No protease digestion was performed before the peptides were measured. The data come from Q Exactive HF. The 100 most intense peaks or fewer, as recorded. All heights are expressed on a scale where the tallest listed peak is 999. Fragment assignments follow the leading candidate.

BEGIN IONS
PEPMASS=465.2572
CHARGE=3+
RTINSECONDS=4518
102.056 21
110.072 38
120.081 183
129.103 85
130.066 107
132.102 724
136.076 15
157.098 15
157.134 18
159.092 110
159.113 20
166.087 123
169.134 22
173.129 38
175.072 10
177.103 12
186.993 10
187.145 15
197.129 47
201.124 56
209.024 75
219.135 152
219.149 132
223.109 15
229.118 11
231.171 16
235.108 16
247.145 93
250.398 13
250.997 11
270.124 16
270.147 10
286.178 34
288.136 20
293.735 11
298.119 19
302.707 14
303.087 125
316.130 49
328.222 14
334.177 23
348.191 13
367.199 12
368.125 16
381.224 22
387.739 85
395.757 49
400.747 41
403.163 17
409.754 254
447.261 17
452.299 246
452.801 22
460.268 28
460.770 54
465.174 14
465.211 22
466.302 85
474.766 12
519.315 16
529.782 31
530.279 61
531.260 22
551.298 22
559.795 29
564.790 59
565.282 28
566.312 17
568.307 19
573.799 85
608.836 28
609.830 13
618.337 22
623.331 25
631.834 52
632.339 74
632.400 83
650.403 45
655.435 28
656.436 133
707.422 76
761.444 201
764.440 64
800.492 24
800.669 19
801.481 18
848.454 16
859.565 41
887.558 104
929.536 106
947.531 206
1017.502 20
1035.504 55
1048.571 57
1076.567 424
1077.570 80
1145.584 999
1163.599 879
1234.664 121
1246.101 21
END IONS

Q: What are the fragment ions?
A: 132.102 y1 +L; 231.171 y2 +V; 519.315 b4; 632.400 b5 +I; 761.444 b6 +E; 381.224 b6++; 947.531 b7 +W; 1076.567 b8 +E; 1163.599 b9 +S; 631.834 b10++ +V; 529.782 b8-H2O++; 1145.584 b9-H2O; 1048.571 a8; 288.136 int EW-CO; 298.119 int EW-H2O; 316.130 int EW; 403.163 int WES; 102.056 immonium E; 110.072 immonium H; 159.092 immonium W; 632.339 b10++ 13C; 1077.570 b8 13C

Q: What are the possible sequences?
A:
1. KPRHIEWESVL - 0.99